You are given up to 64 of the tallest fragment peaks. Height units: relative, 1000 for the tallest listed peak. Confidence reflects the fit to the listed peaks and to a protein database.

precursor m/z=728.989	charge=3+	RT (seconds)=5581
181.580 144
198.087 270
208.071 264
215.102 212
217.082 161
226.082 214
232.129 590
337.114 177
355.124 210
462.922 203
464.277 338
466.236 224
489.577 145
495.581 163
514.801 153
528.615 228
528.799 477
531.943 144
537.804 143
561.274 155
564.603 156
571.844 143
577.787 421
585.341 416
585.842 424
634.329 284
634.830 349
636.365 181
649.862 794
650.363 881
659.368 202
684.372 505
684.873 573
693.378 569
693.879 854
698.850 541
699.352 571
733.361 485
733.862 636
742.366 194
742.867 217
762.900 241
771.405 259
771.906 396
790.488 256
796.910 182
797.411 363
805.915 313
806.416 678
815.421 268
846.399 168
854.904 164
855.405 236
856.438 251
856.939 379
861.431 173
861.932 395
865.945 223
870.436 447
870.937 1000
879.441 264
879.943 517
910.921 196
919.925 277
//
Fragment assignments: 232.129 = y2+ +VN | 577.787 = b6++ | 634.329 = b7++ +L | 698.850 = b8++ +E | 742.366 = b9++ +S | 215.102 = y2-NH3+ | 790.488 = b4-H3PO4+ | 464.277 = b5-H3PO4++ | 528.799 = b6-H3PO4++ | 585.341 = b7-H3PO4++ | 649.862 = b8-H3PO4++ | 693.378 = b9-H3PO4++ | 733.361 = b9-H2O++ | 585.842 = b7-H3PO4++ isotope | 634.830 = b7++ isotope | 650.363 = b8-H3PO4++ isotope | 693.879 = b9-H3PO4++ isotope | 699.352 = b8++ isotope | 733.862 = b9-H2O++ isotope | 742.867 = b9++ isotope
Assignment: (tmtpro)-FRIS(ph)HELESSS(ph)SEVN
Chance of being right: 0.40
Could also be: (tmtpro)-FRIS(ph)HELESSSS(ph)EVN (0.35); (tmtpro)-FRIS(ph)HELESS(ph)SSEVN (0.20)
From protein: Osteopontin (Spp1, P10923) | Position in protein: 280-294 | Observed mass: 2183.945 Da

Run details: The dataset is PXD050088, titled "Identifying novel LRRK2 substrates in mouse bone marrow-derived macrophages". Sample species: Mus musculus. Sample conditions: material: bone marrow-derived macrophages. Enzymatic digestion was performed using trypsin. Fragment spectra were generated by HCD and measured on Orbitrap Eclipse.